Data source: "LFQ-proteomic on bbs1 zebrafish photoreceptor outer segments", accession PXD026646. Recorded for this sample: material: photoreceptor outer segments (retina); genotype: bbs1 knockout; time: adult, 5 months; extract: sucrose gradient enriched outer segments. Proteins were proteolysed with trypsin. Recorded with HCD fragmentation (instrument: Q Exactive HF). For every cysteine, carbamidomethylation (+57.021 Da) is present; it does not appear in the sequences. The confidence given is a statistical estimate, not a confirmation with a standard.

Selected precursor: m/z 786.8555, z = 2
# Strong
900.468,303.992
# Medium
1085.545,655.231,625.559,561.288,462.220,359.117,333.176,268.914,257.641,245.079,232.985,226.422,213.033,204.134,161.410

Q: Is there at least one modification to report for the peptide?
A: No modification to report.

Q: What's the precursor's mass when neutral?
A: 1571.696 Da, which is the difference m/z − 1.00728 multiplied by 2.

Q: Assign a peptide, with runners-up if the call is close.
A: GGEDEGQPLEVEEGK (0.99)

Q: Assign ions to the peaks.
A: [(204.13, "y2+"), (245.08, "int(ED)"), (333.18, "y3+"), (359.12, "b4+"), (462.22, "y4+"), (561.29, "y5+"), (655.23, "b7-H2O+"), (900.47, "y8+"), (1085.55, "y10+")]

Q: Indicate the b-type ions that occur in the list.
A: b4.

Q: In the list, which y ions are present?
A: y2, y3, y4, y5, y8 and y10.